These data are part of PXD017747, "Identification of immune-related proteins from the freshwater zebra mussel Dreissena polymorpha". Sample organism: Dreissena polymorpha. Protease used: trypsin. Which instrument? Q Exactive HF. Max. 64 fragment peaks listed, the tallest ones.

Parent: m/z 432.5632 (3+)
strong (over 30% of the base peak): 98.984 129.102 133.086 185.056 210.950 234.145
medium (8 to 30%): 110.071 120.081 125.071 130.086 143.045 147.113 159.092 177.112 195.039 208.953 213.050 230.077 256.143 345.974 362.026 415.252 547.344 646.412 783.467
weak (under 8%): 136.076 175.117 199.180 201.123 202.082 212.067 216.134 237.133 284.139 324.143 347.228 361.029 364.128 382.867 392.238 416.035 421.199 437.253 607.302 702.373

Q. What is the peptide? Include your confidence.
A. DNPWHVSLISK [99%]

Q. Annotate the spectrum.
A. 110.07 (H immonium), 129.10 (y1-H2O+), 130.09 (y1-NH3+), 147.11 (y1+), 159.09 (W immonium), 202.08 (a2+), 212.07 (b2-H2O+), 213.05 (b2-NH3+), 216.13 (y2-H2O+), 230.08 (b2+), 234.15 (y2+), 347.23 (y3+), 392.24 (y7++), 421.20 (int. PWH), 437.25 (int. HVSL), 547.34 (y5+), 607.30 (int. PWHVS), 646.41 (y6+), 783.47 (y7+)

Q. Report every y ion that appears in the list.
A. y1, y2, y3, y5, y6 and y7.